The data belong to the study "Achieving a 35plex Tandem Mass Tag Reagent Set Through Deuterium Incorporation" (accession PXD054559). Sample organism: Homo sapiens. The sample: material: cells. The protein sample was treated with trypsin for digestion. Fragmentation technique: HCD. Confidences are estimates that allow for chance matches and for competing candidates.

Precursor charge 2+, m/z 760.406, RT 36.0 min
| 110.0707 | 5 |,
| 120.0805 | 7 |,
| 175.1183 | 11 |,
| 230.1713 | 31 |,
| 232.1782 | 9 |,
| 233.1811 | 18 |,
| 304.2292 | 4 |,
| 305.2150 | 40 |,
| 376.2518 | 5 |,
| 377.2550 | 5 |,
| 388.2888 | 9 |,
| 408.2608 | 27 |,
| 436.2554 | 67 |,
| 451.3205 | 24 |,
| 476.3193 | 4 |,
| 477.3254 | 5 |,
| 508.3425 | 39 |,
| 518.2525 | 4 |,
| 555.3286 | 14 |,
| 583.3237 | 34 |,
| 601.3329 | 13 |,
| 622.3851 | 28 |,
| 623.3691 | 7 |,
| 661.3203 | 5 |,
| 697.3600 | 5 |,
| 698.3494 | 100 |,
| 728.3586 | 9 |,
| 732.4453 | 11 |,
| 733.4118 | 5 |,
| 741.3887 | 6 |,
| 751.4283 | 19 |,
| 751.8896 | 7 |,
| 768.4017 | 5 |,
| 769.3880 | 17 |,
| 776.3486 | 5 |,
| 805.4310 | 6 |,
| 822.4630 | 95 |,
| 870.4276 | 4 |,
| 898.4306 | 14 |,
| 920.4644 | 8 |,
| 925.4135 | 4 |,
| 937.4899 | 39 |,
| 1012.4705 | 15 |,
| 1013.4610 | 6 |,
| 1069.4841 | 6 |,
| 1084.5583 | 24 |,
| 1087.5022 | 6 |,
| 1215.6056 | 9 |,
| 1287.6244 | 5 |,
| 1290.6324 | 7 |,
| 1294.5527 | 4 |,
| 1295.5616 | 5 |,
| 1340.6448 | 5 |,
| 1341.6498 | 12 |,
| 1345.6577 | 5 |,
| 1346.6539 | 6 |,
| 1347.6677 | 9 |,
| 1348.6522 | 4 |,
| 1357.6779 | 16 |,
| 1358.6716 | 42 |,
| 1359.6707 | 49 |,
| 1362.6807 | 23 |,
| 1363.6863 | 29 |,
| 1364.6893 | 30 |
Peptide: (tmtpro)-MFN(deam)AENGK(tmtpro)
Reliability: 99%
Theoretical neutral mass: 1518.7998 Da
Explained intensity: 58%
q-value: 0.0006
Protein's organism: Homo sapiens
Observed mass: 1518.797 Da
Order taken from the database: none
Peak identities: 698.3494 is b3, 822.4630 is y5, 436.2554 is b1, 305.2150 is intact tag, 937.4899 is y6, 508.3425 is y2, 583.3237 is b2, 622.3851 is y3, 408.2608 is a1, 1084.5583 is y7, 451.3205 is y1, 751.4283 is y4, 769.3880 is b4, 1012.4705 is b6, 555.3286 is a2, 898.4306 is b5, 920.4644 is y6-NH3, 120.0805 is immonium F, 751.8896 is precursor-NH3++, 805.4310 is y5-NH3, 741.3887 is a4, 733.4118 is y4-H2O